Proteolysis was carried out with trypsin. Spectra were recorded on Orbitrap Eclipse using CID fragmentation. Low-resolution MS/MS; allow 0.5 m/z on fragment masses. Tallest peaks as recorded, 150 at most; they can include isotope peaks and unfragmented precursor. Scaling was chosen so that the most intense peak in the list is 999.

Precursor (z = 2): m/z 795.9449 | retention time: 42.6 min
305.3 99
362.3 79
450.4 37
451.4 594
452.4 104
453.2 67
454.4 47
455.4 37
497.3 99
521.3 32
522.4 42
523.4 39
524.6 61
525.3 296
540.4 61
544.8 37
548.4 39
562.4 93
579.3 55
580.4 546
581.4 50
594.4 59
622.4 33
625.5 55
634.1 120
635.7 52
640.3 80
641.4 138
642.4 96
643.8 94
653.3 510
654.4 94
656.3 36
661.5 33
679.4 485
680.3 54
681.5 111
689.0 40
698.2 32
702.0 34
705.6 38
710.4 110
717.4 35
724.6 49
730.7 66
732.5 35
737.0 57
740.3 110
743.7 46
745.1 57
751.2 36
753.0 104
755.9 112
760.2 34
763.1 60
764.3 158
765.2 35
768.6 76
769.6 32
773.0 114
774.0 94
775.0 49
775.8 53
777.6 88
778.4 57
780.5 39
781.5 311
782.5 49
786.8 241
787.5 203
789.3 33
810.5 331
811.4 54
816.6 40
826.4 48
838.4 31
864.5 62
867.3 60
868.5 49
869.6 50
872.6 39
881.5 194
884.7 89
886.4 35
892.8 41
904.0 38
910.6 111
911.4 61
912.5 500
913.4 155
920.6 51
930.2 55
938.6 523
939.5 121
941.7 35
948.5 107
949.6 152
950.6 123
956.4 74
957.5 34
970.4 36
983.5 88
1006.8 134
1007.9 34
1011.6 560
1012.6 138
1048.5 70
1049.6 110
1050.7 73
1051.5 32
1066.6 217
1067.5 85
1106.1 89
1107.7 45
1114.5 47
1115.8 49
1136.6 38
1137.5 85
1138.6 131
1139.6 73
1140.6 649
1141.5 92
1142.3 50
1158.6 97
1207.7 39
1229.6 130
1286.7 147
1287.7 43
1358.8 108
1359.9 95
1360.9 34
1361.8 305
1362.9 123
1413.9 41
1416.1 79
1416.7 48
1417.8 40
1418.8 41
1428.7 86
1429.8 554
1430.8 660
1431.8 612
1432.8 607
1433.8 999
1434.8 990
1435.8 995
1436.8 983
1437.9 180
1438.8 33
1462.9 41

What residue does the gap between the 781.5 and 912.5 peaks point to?
The gap comes to 131.0. The residue that fits is methionine (M), residue mass 131.0.

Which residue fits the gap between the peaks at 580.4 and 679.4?
The residue mass of valine (V) is 99.1, which matches the gap of 99.0.

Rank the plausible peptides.
(tmtpro)-GYQGAMVEK(tmtpro)
Assignment confidence: 0.99

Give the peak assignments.
y1 +K(tmtpro) = 451.4, y2 +E = 580.4, y3 +V = 679.4, y4 +M = 810.5, y5 +A = 881.5, y6 +G = 938.6, y7 +Q = 1066.6, y8 +Y = 1229.6, b1 +(tmtpro)-G = 362.3, b2 +Y = 525.3, b3 +Q = 653.3, b4 +G = 710.4, b5 +A = 781.5, b6 +M = 912.5, b7 +V = 1011.6, b8 +E = 1140.6, y2-H2O = 562.4, y3-H2O = 661.5, y5-NH3 = 864.5, y6-H2O = 920.6, y7-NH3 = 1049.6, a2 = 497.3, a7 = 983.5, y1 M+1 = 452.4, y2 M+1 = 581.4, b3 M+1 = 654.4, y3 M+1 = 680.3, b5 M+1 = 782.5, y4 M+1 = 811.4, b6 M+1 = 913.4, y6 M+1 = 939.5, b7 M+1 = 1012.6, y7-NH3 M+1 = 1050.7, y7 M+1 = 1067.5, b8 M+1 = 1141.5

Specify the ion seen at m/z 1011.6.
m/z: 1011.6 | Ion: b7 | Description: the first 7 residues (GYQGAMV), charge 1+

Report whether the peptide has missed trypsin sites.
No missed sites.

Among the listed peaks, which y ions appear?
y1, y2, y3, y4, y5, y6, y7 and y8.